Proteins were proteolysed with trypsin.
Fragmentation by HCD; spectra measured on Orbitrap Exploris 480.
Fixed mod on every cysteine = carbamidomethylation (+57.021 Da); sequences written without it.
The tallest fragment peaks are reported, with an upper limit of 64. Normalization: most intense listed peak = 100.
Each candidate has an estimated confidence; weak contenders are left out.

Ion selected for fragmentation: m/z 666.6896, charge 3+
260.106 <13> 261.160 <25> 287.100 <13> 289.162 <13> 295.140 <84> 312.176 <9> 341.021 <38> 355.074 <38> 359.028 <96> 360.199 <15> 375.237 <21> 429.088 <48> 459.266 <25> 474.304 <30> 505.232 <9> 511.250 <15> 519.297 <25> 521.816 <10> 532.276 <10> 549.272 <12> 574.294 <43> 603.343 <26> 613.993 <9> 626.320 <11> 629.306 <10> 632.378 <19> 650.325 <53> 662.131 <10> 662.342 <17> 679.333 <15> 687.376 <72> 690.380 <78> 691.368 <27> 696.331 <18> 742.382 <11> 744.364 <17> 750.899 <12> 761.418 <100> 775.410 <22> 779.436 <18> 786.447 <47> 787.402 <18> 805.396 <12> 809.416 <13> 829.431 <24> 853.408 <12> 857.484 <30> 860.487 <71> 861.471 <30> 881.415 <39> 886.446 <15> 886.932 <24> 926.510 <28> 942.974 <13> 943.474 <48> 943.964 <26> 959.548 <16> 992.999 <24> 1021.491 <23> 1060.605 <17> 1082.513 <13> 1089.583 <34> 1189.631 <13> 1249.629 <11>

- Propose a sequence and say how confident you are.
  FLTGYNIETVVASEVSIR, near certain, 99%

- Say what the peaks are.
  y7 = 761.418; y6 = 690.380; y8 = 860.487; y4 = 474.304; y5 = 603.343; b2 = 261.160; b9-H2O = 1021.491; y3 = 375.237; b6 = 696.331; y10 = 1060.605; y9 = 959.548; b7 = 809.416; y11 = 1189.631

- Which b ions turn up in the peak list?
  b2, b6 and b7.

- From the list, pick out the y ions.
  y3, y4, y5, y6, y7, y8, y9, y10 and y11.

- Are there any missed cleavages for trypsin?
  Missed sites: 0.